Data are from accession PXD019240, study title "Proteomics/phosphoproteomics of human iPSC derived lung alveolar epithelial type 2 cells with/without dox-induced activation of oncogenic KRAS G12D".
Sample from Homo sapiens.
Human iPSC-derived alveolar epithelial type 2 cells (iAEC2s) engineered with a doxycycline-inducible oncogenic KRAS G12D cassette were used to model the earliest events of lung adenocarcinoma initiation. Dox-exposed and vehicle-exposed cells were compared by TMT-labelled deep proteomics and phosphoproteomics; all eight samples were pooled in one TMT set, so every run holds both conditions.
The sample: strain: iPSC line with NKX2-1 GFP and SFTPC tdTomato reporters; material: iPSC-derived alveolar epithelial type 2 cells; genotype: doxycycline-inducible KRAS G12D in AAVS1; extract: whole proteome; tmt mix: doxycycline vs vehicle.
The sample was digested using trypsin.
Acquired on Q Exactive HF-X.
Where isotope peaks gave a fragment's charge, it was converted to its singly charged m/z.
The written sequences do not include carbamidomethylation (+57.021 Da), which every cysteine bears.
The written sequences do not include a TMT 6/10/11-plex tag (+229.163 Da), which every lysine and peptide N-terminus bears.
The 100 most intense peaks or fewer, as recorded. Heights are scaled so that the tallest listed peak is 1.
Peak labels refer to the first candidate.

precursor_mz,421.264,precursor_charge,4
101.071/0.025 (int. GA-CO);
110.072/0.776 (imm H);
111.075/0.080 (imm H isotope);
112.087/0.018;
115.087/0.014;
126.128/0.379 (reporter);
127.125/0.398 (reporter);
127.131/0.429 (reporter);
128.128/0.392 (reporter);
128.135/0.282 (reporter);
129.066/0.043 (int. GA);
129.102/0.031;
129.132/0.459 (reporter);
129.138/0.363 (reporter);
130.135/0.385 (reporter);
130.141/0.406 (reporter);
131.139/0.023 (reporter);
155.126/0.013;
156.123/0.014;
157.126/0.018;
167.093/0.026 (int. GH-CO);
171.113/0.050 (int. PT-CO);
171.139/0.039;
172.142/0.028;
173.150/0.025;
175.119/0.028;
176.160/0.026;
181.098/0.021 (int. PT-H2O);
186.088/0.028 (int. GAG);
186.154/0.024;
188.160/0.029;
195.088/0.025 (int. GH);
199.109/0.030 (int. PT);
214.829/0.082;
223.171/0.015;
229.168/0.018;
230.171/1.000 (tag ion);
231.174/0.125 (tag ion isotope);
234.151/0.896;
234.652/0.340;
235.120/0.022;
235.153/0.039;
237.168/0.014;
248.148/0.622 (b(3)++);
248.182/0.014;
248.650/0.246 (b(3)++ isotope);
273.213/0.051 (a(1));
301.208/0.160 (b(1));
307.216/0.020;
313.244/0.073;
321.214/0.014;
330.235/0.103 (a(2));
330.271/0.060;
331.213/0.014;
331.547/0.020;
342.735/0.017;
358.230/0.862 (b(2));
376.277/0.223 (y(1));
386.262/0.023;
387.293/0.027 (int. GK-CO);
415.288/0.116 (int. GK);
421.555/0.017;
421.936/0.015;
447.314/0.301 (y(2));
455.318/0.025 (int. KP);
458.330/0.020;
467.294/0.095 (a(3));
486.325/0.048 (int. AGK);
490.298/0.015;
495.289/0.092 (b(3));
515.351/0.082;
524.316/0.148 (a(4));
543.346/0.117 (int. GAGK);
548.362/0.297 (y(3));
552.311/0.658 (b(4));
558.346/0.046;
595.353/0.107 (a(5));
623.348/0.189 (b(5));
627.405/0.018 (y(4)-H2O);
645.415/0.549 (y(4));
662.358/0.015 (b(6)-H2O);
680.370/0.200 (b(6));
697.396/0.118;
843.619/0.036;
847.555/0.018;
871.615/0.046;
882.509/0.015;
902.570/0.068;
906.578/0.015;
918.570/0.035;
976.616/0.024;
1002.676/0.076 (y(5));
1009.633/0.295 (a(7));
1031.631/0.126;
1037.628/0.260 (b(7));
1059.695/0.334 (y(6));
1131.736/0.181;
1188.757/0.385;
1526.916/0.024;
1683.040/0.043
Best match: AGHGAGKPTAK
Assignment confidence: firm, 99%
Mods: only the fixed ones; Calculated monoisotopic mass: 1681.0244 Da; Intensity explained: 78%; Bond coverage: 10 of 10; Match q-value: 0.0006; Species: Homo sapiens; Order not shown by the fragments: none